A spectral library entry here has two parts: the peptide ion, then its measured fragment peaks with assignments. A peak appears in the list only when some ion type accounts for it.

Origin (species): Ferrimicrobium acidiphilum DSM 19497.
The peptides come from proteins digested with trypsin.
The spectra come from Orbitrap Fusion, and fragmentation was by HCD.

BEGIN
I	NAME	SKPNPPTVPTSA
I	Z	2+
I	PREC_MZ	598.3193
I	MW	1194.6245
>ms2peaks
{159.077, 8} = y(2)-H2O
{177.087, 26} = y(2)
{199.108, 24} = b(2)-NH3
{212.104, 5} = int PN
{216.135, 13} = b(2)
{268.130, 8} = int PTS-H2O
{278.134, 4} = y(3)
{286.141, 6} = int PTS
{296.161, 6} = b(3)-NH3
{357.179, 10} = y(4)-H2O
{375.188, 63} = y(4)
{395.229, 5} = int PPTV
{459.757, 4} = b(9)^2
{507.257, 6} = b(5)-NH3
{593.328, 6} = int PPTVPT
{606.327, 13} = int PNPPTV
{704.375, 7} = b(7)-H2O
{722.389, 7} = b(7)
{769.411, 17} = y(8)
{793.463, 10} = a(8)
{803.446, 9} = b(8)-H2O
{804.433, 16} = b(8)-NH3
{821.456, 100} = b(8)
{980.508, 9} = y(10)
{1001.540, 10} = b(10)-H2O
{1019.560, 20} = b(10)
END
Reliability: very strong

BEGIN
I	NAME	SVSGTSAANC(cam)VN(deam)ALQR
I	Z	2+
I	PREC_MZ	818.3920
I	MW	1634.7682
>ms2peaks
{159.113, 24} = a(2)
{187.108, 15} = b(2)
{416.260, 19} = y(3)
{487.300, 51} = y(4)
{602.328, 66} = y(5)
{701.397, 23} = y(6)
{861.429, 45} = y(7)
{975.470, 77} = y(8)
{1046.510, 100} = y(9)
{1117.548, 49} = y(10)
{1204.578, 59} = y(11)
{1305.626, 12} = y(12)
{1449.681, 31} = y(14)
END
Reliability: very strong